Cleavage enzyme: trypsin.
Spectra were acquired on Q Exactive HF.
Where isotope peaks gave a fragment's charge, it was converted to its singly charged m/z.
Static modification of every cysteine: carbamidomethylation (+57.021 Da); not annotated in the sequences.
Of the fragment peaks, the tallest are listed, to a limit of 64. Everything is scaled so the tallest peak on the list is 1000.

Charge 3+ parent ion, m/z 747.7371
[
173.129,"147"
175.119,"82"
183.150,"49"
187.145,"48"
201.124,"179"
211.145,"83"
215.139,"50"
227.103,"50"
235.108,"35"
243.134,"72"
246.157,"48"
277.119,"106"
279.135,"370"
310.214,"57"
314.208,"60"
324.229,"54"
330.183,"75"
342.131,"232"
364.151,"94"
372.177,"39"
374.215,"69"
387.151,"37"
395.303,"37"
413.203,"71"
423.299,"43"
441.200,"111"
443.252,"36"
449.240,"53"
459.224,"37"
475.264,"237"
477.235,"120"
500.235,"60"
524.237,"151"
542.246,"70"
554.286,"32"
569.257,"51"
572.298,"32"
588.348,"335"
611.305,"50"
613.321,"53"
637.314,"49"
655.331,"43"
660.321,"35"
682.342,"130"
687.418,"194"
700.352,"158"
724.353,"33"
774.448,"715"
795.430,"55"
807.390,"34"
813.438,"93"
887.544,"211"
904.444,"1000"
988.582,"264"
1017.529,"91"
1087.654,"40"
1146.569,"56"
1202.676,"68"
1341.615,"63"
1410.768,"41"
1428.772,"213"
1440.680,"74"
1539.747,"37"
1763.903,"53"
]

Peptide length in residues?
Residue count: 21.

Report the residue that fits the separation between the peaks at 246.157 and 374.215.
Gap: 128.058 | Match: glutamine (Q) | Residue mass: 128.059

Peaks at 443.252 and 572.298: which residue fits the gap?
The distance between the peaks is 129.046, which fits the residue mass of glutamate (E), 129.043.

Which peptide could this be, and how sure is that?
SIIEEGAIPEDVTISVLTQAR
ID confidence: 99%

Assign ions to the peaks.
mz,ion
173.129,a2
175.119,y1
183.150,int. IP-CO
187.145,int. TI-CO
201.124,b2
211.145,int. IP
215.139,int. TI
227.103,int. PE
243.134,int. IE
246.157,y2
314.208,b3
342.131,int. PED
372.177,int. IEE
374.215,y3
387.151,int. EEGA
441.200,int. PEDV
443.252,b4
475.264,y4
542.246,int. PEDVT
554.286,b5-H2O
572.298,b5
588.348,y5
611.305,b6-H2O
655.331,int. PEDVTI
682.342,b7-H2O
687.418,y6
700.352,b7
774.448,y7
795.430,b8-H2O
813.438,b8
988.582,y9
1087.654,y10
1202.676,y11
1410.768,y13-H2O
1428.772,y13

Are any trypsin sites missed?
None were missed.